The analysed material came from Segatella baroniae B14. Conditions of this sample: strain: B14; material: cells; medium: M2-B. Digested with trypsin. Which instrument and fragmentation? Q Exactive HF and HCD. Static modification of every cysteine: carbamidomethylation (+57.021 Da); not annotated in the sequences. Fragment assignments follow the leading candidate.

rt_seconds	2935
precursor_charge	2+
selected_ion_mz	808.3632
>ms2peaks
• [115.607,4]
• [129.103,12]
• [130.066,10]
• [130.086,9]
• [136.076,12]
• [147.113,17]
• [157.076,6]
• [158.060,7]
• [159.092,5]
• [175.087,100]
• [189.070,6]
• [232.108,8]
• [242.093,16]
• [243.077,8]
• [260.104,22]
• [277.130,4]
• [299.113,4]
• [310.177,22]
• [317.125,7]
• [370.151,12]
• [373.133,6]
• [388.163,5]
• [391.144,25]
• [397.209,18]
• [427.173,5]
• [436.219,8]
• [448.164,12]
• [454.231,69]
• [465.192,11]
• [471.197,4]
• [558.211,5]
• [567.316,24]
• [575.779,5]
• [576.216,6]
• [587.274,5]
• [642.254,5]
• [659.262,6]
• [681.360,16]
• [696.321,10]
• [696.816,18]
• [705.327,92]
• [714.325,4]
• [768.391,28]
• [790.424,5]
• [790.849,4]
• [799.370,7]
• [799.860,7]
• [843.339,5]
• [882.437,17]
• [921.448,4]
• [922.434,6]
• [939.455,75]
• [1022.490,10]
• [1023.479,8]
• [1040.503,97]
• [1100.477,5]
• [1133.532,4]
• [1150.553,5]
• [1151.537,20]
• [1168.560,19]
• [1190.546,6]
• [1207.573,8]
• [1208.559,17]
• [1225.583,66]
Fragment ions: y1+ +K (147.113); y2+ +Y (310.177); y3+ +S (397.209); y4+ +G (454.231); y5+ +I (567.316); y6+ +N (681.360); y7+ +S (768.391); y8+ +N (882.437); y9+ +G (939.455); y10+ +T (1040.503); y11+ +Q (1168.560); y12+ +G (1225.583); b3+ +M[Oxidation]GW (391.144); b4+ +G (448.164); y1-H2O+ (129.103); y1-NH3+ (130.086); y4-H2O+ (436.219); y9-H2O+ (921.448); y9-NH3+ (922.434); y10-H2O+ (1022.490); y10-NH3+ (1023.479); y11-H2O+ (1150.553); y11-NH3+ (1151.537); y11-H2O++ (575.779); y12-H2O+ (1207.573); y12-NH3+ (1208.559); b3-H2O+ (373.133); b5-H2O+ (558.211); b6-H2O+ (659.262); immonium Y (136.076); immonium W (159.092)
Putative peptide: M[Oxidation]GWGQTGNSNIGSYK (confidence 0.95)
Mods: oxidation on M1; Explained intensity: 61%; Backbone bonds with an ion: 12 of 14; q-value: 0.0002; Source protein: TonB-dependent receptor, plug (PBR_0363, D8DY14); Location: 647-661; Organism: Segatella baroniae; Residues whose order the peaks leave open: M1-W3